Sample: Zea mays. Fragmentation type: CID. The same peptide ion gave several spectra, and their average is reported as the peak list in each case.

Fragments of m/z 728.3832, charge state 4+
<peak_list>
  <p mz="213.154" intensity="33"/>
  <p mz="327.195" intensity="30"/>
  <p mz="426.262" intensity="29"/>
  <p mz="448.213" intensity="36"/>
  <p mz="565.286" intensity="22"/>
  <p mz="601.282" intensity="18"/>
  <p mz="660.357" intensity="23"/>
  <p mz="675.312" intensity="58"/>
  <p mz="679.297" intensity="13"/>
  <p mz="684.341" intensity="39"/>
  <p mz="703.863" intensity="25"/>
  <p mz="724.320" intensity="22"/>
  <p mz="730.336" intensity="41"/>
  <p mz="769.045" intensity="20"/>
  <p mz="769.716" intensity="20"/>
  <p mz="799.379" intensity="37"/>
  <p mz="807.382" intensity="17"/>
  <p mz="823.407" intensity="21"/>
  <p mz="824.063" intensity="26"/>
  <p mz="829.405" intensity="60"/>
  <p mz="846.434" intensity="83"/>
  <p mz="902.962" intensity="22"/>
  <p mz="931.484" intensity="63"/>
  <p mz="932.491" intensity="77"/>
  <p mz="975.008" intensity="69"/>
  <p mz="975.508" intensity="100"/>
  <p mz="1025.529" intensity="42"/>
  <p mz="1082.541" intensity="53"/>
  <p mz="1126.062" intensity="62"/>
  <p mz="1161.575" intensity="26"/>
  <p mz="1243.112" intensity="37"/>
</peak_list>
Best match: VLGGVYASNTSGITAQHLEWVHQTTLK
Conf.: 0.90
Alternatives: none close
Modified residues: none | Elemental formula: C130H204N36O40 | Share of listed intensity explained: 55% | Order not fixed by the main ion series: V1-L2, T14-K27
Fragment ions: 213.154 b2+, 327.195 b4+, 426.262 b5+, 660.357 b7+, 846.434 y14++, 902.962 y15++, 931.484 y16++, 975.008 y17++, 975.508 y17++ isotope, 1025.529 y18++, 1082.541 y19++, 1126.062 y20++, 1161.575 y21++, 1243.112 y22++